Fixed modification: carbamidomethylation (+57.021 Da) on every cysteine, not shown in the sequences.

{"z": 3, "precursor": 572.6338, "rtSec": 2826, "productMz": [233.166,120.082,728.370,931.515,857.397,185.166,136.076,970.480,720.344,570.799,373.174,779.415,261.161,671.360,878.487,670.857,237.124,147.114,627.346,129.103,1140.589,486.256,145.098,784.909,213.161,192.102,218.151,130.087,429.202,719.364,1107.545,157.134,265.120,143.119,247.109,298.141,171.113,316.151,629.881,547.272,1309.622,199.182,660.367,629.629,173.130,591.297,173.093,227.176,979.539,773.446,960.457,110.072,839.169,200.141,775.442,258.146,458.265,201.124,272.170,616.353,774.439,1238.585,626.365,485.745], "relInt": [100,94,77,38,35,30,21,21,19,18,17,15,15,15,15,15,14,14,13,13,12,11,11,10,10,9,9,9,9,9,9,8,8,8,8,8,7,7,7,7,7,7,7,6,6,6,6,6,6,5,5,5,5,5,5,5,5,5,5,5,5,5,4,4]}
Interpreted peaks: 147.114 is y1 +K, 218.151 is y2 +A, 591.297 is y5 +QNM, 720.344 is y6 +E, 857.397 is y7 +H, 429.202 is y7^2+, 970.480 is y8 +L, 485.745 is y8^2+, 1140.589 is y10 +GL, 570.799 is y10^2+, 627.346 is y11^2+ +L, 670.857 is y12^2+ +S, 728.370 is y13^2+ +D, 784.909 is y14^2+ +I, 261.161 is b2 +FI, 129.103 is y1-H2O, 130.087 is y1-NH3, 200.141 is y2-H2O, 201.124 is y2-NH3, 719.364 is y13-H2O^2+, 233.166 is a2, 143.119 is int(LG-CO), 171.113 is int(LG), 199.182 is int(LL-CO), 227.176 is int(LL), 258.146 is int(SLG), 298.141 is int(IDS-H2O), 316.151 is int(IDS), 373.174 is int(DSLG), 110.072 is H immonium, 120.082 is F immonium, 671.360 is y12^2+ M+1
First choice: FIDSLGLLHEQNMAK, probability 0.99
Modified residues: none
Calculated mass: 1714.8712 Da
Intensity explained: 66%
Precursor neutral mass: 1714.880 Da
Stretches of unproven order: G6-L7, Q11-M13

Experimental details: Taxon: Homo sapiens. MS2 fragmentation method: HCD.